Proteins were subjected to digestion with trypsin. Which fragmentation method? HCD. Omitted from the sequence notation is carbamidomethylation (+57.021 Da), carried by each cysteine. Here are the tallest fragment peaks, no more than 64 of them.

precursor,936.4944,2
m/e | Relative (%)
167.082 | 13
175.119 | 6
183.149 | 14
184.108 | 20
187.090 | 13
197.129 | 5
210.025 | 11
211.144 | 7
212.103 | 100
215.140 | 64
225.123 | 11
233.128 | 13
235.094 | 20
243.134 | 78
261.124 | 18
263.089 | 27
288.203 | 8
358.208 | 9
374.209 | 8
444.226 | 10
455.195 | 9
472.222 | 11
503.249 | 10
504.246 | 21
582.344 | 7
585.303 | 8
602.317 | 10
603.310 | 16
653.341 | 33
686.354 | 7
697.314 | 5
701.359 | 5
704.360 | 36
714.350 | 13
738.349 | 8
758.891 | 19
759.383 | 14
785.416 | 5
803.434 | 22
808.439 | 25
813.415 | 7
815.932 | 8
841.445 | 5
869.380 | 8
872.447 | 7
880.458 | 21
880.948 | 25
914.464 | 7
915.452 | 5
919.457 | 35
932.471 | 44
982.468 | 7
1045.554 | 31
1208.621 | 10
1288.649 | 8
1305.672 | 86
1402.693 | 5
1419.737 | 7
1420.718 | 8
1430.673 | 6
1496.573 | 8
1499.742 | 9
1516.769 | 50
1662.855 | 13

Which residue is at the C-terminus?
The residue is lysine (K).

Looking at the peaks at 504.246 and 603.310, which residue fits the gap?
Peak-to-peak difference 99.064; matches valine (V), residue mass 99.068.

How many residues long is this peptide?
The peptide is 16 residues long.

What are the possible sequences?
EIIPNPYIEVTVNNEK (secure)

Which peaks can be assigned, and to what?
| m/z | ion |
|---|---|
| 504.246 | y4 |
| 603.310 | y5 |
| 704.360 | y6 |
| 803.434 | y7 |
| 932.471 | y8 |
| 1045.554 | y9 |
| 1208.621 | y10 |
| 1305.672 | y11 |
| 653.341 | y11^2 |
| 1516.769 | y13 |
| 758.891 | y13^2 |
| 243.134 | b2 |
| 585.303 | y5-H2O |
| 686.354 | y6-H2O |
| 785.416 | y7-H2O |
| 914.464 | y8-H2O |
| 915.452 | y8-NH3 |
| 1288.649 | y11-NH3 |
| 1402.693 | y12-NH3 |
| 701.359 | y12-H2O^2 |
| 1499.742 | y13-NH3 |
| 225.123 | b2-H2O |
| 215.140 | a2 |
| 183.149 | internal IP-CO |
| 184.108 | internal PN-CO |
| 211.144 | internal IP |
| 212.103 | internal PN |
| 233.128 | internal PY-CO |
| 261.124 | internal PY |
| 374.209 | internal PYI |
| 472.222 | internal PNPY |
| 503.249 | internal PYIE |
| 602.317 | internal PYIEV |
| 714.350 | internal PNPYIE |

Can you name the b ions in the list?
b2.

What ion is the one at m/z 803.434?
m/z 803.434 = y7; the last 7 residues (VTVNNEK), charge 1+.